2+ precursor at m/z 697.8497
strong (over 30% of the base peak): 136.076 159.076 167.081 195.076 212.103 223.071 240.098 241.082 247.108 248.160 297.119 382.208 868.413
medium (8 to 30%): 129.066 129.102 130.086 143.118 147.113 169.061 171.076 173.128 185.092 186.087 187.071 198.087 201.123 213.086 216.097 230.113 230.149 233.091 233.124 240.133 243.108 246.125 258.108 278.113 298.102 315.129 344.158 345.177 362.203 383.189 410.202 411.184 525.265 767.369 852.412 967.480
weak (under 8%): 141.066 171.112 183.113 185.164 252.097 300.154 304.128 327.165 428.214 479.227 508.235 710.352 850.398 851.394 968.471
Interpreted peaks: 129.10 y1-H2O, 130.09 y1-NH3, 136.08 imm(Y), 141.07 int TG-H2O, 143.12 int GL-CO, 147.11 y1, 159.08 int TG, 169.06 int EG-H2O, 171.11 int GL, 173.13 int VT-CO, 183.11 int VT-H2O, 186.09 int GQ, 187.07 int EG, 198.09 int NT-H2O, 201.12 int VT, 216.10 int NT, 230.11 a2, 230.15 y2-H2O, 240.10 b2-H2O, 241.08 b2-NH3, 243.11 int GGQ, 248.16 y2, 258.11 b2, 278.11 int YN, 297.12 b3-H2O, 298.10 b3-NH3, 300.15 int EGL, 315.13 b3, 344.16 int TGGQ, 345.18 y3-NH3, 362.20 y3, 410.20 b4-H2O, 411.18 b4-NH3, 428.21 b4, 508.24 y4-NH3, 525.27 y4, 710.35 y6, 767.37 y7, 850.40 y8-H2O, 851.39 y8-NH3, 852.41 b9-H2O, 868.41 y8, 967.48 y9
Candidate: QEGLVTGGQYNTK (99%)
Modified residues: none
Formula: C59H95N17O22
Monoisotopic mass: 1393.6838 Da
Precursor error: +0.8 ppm
Matched intensity: 65%
Cleavages seen: 10 of 12
Protein: Cathepsin B-like cysteine proteinase (MGAL_10B076451, A0A8B6DHE3)
Location: 167-179
Taxon: Mytilus galloprovincialis
Measured neutral mass: 1393.685 Da
Stretches of unproven order: Q1-E2, G8-Q9

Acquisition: Taxon: Mytilus galloprovincialis. Proteolytic enzyme: trypsin. The measurements were made on LTQ Orbitrap Velos.